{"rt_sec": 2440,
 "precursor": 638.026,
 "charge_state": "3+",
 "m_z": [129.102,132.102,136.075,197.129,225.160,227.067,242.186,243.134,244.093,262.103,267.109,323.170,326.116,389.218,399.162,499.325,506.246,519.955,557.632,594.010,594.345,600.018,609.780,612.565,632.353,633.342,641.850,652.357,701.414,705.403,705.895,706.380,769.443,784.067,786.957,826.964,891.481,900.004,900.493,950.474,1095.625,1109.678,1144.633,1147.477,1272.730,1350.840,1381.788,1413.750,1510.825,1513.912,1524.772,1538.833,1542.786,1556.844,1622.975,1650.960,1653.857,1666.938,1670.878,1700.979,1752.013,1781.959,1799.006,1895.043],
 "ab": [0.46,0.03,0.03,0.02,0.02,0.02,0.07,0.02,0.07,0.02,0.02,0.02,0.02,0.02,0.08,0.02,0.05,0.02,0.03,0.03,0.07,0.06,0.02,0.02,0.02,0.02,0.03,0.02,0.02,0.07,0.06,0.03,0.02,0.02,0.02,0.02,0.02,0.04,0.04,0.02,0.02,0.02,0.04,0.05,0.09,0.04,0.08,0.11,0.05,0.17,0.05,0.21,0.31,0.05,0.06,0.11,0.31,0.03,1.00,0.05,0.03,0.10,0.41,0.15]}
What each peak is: 262.103 -> y2 +EN | 399.162 -> y3 +H | 1413.750 -> y11 | 1542.786 -> y12 +E | 1670.878 -> y13 +K | 557.632 -> y13+++ | 1799.006 -> y14 +K | 900.004 -> y14++ | 242.186 -> b2 +LK | 499.325 -> b4 +KE | 1350.840 -> b11 | 1513.912 -> b12 +Y | 1650.960 -> b13 +H | 244.093 -> y2-H2O | 1524.772 -> y12-H2O | 1653.857 -> y13-NH3 | 1781.959 -> y14-NH3 | 891.481 -> y14-NH3++ | 225.160 -> b2-NH3 | 1622.975 -> a13 | 632.353 -> p-NH3+++ | 243.134 -> EI internal | 267.109 -> HE internal | 136.075 -> imm Y
Ranked matches:
1. LKKEIEILRNLYHEN (near certain)
Modified residues: none
Source protein: Tyrosine-protein kinase JAK1 (JAK1, P23458)
Position in protein: 922-936
Measured neutral mass: 1911.056 Da

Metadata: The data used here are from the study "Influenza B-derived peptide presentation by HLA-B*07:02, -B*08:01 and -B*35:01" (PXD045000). The sample comes from Homo sapiens. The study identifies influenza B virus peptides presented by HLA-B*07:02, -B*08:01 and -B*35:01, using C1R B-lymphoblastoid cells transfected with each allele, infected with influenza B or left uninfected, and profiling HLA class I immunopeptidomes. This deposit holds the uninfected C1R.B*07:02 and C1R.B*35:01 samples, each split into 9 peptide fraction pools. The peptides were not produced by a protease digestion step. Instrument | Q Exactive.